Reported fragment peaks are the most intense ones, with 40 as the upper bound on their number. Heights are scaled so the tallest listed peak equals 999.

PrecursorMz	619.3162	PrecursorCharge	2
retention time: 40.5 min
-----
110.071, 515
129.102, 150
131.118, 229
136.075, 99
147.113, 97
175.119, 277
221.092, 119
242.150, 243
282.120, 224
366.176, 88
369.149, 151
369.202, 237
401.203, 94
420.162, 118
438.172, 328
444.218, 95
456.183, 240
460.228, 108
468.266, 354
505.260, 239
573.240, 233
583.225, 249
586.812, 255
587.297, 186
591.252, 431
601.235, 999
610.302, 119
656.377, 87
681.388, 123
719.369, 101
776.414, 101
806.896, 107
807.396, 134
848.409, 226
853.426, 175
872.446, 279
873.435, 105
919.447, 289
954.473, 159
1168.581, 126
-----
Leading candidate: VEHSEVLGPDR
Confidence in the match: probable, 90%
PTMs: none | Monoisotopic mass: 1236.6099 Da | Explained intensity: 20% | Backbone bonds with an ion: 5 of 10 | Precursor neutral mass: 1236.618 Da
Peak assignments: 110.071 -> Imm-H | 175.119 -> y1 | 366.176 -> b3 | 444.218 -> y4 | 505.260 -> y9 2+ | 610.302 -> parent-H2O 2+ | 656.377 -> y6 | 872.446 -> y8
Probable second peptide in the scan: LQAVHHDVTGDNVVGHR, charge 3, m/z 618.65; its peaks: 242.150 -> b2 | 369.202 -> y3 | 468.266 -> y4 | 853.426 -> y8 | 954.473 -> y9

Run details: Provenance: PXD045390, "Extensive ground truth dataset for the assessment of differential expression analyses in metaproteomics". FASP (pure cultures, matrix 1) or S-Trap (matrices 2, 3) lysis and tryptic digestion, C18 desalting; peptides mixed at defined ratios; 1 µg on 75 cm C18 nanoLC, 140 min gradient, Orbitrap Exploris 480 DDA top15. Peptides were produced with trypsin as the protease. The instrument was Orbitrap Exploris 480, and the fragmentation method was HCD.